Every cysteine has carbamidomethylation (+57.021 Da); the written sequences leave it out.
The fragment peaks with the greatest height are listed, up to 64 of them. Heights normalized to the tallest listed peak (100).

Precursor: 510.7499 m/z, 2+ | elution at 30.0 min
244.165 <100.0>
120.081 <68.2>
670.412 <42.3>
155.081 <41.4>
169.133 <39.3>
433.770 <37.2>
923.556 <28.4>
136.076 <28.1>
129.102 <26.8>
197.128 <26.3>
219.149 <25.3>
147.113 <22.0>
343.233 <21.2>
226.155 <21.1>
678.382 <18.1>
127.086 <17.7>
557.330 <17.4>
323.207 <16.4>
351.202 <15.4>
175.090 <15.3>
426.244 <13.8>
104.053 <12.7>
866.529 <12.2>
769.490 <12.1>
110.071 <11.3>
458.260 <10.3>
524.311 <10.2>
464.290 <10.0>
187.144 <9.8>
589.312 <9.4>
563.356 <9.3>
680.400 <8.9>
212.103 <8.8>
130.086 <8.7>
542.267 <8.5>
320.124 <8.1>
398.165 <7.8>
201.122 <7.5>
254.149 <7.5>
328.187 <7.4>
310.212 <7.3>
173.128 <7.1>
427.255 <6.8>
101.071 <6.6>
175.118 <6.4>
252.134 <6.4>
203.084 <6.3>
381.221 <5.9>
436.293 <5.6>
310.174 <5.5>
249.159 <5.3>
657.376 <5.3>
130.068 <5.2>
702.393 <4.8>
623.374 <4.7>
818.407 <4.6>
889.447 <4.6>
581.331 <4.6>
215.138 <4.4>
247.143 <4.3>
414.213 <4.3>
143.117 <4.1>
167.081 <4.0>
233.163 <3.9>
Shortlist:
* MAYITMYK (medium)
Neutral mass: 1019.485 Da
Peaks accounted for:
Y immonium	136.08
y1-H2O	129.10
y1	147.11
a2	175.09
M immonium	104.05
y1-NH3	130.09
y4	542.27
b2	203.08
y2	310.17
y6	818.41
y7	889.45

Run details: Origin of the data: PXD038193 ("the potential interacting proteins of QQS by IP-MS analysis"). The sample was taken from Arabidopsis thaliana. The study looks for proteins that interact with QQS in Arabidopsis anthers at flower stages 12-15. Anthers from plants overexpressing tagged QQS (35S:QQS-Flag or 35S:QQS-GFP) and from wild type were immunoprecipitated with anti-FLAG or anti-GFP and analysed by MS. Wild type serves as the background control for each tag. The peptides result from digestion with trypsin. MS/MS on LTQ, fragmentation by HCD.